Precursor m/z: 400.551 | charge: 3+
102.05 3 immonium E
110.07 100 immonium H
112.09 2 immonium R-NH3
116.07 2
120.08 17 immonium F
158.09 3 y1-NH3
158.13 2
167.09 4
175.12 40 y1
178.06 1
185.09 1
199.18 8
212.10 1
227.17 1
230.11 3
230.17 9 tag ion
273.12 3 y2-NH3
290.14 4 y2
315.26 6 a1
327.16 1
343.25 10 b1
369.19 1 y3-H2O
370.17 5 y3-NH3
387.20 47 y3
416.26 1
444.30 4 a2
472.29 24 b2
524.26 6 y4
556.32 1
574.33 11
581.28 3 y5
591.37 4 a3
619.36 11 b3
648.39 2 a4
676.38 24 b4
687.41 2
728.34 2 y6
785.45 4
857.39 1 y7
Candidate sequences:
  [TMT6plex]-IEFGHPDR - 0.99
Modified residues: a TMT 6/10/11-plex tag on the N-terminus
Backbone bonds with an ion: 7 of 7
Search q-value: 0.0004
From protein: Uncharacterized protein (NEMVEDRAFT_v1g177378, A7RG04)
Position in protein: 93-100
Protein's organism: Nematostella vectensis
Residues the ladder does not order: none

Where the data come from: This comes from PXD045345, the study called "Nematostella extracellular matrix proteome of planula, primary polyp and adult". Sampled organism(s): Nematostella vectensis. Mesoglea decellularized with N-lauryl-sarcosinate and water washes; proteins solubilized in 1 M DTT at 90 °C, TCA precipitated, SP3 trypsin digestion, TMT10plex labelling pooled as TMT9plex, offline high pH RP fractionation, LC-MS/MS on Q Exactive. The sample: material: decellularized mesoglea (extracellular matrix). Enzyme used for proteolysis: trypsin. Which instrument? Q Exactive.